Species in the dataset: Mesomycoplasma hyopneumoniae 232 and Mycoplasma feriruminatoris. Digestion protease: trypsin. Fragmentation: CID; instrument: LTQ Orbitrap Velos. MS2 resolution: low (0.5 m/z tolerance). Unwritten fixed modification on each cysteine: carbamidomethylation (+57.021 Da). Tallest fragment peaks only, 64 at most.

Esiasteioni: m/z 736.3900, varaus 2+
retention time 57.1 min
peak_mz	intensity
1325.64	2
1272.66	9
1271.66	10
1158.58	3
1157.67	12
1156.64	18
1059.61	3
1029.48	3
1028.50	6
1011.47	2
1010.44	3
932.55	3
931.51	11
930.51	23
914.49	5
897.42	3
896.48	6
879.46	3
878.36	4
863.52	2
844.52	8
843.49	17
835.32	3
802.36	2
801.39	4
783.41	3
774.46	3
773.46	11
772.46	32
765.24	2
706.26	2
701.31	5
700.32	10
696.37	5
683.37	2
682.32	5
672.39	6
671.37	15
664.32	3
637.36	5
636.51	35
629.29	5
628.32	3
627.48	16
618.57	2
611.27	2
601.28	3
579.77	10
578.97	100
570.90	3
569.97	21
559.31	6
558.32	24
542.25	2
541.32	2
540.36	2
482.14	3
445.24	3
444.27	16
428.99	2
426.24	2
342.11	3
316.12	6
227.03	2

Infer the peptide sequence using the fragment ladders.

The uncharged mass of the precursor at m/z 736.3900 (2+) is 1470.765 Da.

Starting from water plus a proton (19.018), the y series reads from the C-terminus:
y 444.27: +425.25 = unidentified residues
y 558.32: +114.05 = N
y 671.37: +113.05 = L/I
y 772.46: +101.09 = T
y 843.49: +71.03 = A
y 930.51: +87.02 = S
y 1059.61: +129.10 = E
y 1156.64: +97.03 = P
y 1271.66: +115.02 = D
From the final y ion to the whole peptide (MH+): 200.11 = maybe A + E, or L/I + S, or T + V; order not shown

b ladder as read from the N-terminus, with a proton (1.007) as the base:
b 316.12: +315.11 = maybe E + W; order not shown
b 542.25: +226.13 = maybe E + P, or L/I + L/I; order not shown
b 629.29: +87.04 = S
b 700.32: +71.03 = A
b 801.39: +101.07 = T
b 914.49: +113.10 = L/I
b 1028.50: +114.01 = N
b 1325.64: +297.14 = maybe C(+57.02) + H; order not shown
(MH+ - H2O) less the final b ion: 128.12 = K/Q

Sequence with mass gaps: {200.11}DPESATLN{297.14}(K/Q). Any L could be I.

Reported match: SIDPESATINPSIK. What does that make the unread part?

Gap 200.11 -> SI (200.116)
Gap 297.14 -> PSI (297.169)
The peptide's calculated mass is 1470.757 Da.

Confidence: 0.99
Assigned peaks: y4 at 444.27; y5 at 558.32; y6 at 671.37; y7 at 772.46; y8 at 843.49; y9 at 930.51; y10 at 1059.61; y11 at 1156.64; y11++ at 578.97; y12 at 1271.66; y12++ at 636.51; b3 at 316.12; b5 at 542.25; b6 at 629.29; b7 at 700.32; b8 at 801.39; b9 at 914.49; b10 at 1028.50; b13 at 1325.64; y4-H2O at 426.24; y5-H2O at 540.36; y11-H2O++ at 569.97; y12-H2O++ at 627.48; b6-H2O at 611.27; b7-H2O at 682.32; b8-H2O at 783.41; b9-H2O at 896.48; b10-H2O at 1010.44; a6 at 601.28; y4 isotope at 445.24; y5 isotope at 559.31; b7-H2O isotope at 683.37; b7 isotope at 701.31; y7 isotope at 773.46; b8 isotope at 802.36; y8 isotope at 844.52; b9-H2O isotope at 897.42; y9 isotope at 931.51; b10 isotope at 1029.48; y11 isotope at 1157.67; y12 isotope at 1272.66